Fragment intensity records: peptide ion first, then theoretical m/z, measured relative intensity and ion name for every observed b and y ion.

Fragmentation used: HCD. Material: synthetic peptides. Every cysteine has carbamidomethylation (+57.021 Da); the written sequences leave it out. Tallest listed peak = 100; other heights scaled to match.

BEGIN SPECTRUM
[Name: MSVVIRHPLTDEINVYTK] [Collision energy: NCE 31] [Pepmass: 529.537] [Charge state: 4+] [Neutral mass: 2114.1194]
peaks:
147.113=17% y(1)
219.080=6% b(2)
248.160=30% y(2)
312.671=1% y(5)^2
318.148=6% b(3)
411.224=46% y(3)
412.234=13% b(7)^2
417.217=6% b(4)
417.229=6% b(11)^3
460.760=4% b(8)^2
510.292=23% y(4)
517.302=12% b(9)^2
567.826=5% b(10)^2
624.335=61% y(5)
625.340=86% b(11)^2
686.402=8% b(6)
689.861=100% b(12)^2
746.403=13% b(13)^2
803.424=10% b(14)^2
823.461=27% b(7)
1033.598=4% b(9)
END SPECTRUM

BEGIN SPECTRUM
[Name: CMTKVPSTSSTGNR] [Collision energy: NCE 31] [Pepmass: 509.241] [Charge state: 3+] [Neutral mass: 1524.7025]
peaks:
175.119=23% y(1)
267.635=4% y(5)^2
289.162=5% y(2)
292.078=25% b(2)
346.183=45% y(3)
359.175=4% b(6)^2
361.675=3% y(7)^2
393.126=14% b(3)
402.691=2% b(7)^2
447.231=59% y(4)
453.215=3% b(8)^2
453.717=25% y(9)^2
521.221=16% b(4)
534.263=94% y(5)
540.247=3% b(10)^2
567.299=4% y(11)^2
617.823=8% y(12)^2
620.289=41% b(5)
621.295=100% y(6)
722.343=39% y(7)
804.374=11% b(7)
809.375=26% y(8)
905.422=10% b(8)
906.428=56% y(9)
1005.496=6% y(10)
END SPECTRUM

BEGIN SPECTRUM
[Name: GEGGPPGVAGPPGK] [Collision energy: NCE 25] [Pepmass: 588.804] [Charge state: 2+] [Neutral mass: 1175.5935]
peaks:
147.113=1% y(1)
187.071=11% b(2)
204.134=3% y(2)
244.093=3% b(3)
301.114=12% b(4)
301.187=6% y(3)
390.224=1% y(9)^2
398.167=5% b(5)
398.240=13% y(4)
438.751=100% y(10)^2
455.261=18% y(5)
467.261=10% y(11)^2
495.220=3% b(6)
495.772=27% y(12)^2
526.298=22% y(6)
552.241=2% b(7)
560.293=2% y(13)^2
625.367=3% y(7)
651.310=10% b(8)
682.388=8% y(8)
722.347=8% b(9)
779.441=27% y(9)
876.494=27% y(10)
933.515=4% y(11)
973.474=2% b(12)
990.537=16% y(12)
1030.495=1% b(13)
END SPECTRUM